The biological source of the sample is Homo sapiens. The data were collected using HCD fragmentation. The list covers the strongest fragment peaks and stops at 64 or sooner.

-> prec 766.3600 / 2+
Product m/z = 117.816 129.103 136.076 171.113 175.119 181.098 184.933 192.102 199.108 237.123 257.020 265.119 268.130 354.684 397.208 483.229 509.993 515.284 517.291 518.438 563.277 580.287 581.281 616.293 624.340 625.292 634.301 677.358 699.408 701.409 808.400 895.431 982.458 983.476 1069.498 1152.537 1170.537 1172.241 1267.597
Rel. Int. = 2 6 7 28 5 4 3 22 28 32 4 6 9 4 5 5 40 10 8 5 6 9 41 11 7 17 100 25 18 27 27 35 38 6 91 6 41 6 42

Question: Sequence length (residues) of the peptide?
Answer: A total of 14 residues.

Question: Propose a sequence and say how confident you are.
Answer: YTPTSSSMSSNLTR, probability 99%

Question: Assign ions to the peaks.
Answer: 634.301 = y12++, 1069.498 = y10, 1267.597 = y12, 1170.537 = y11, 982.458 = y9, 895.431 = y8, 237.123 = a2, 171.113 = int TP-CO, 199.108 = int TP, 808.400 = y7, 677.358 = y6, 625.292 = y12-H2O++, 136.076 = Imm-Y, 265.119 = b2, 1152.537 = y11-H2O, 175.119 = y1, 181.098 = int TP-H2O

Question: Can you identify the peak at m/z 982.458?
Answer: That's y9 at m/z 982.458, in other words the last 9 residues (SSMSSNLTR), charge 1+.

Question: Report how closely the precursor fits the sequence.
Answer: The calculated m/z is 766.3565, so the error is +4.6 ppm.

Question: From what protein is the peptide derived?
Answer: Protein phosphatase Slingshot homolog 1 (SSH1, Q8WYL5), residues 921 to 934.

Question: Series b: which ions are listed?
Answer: b2.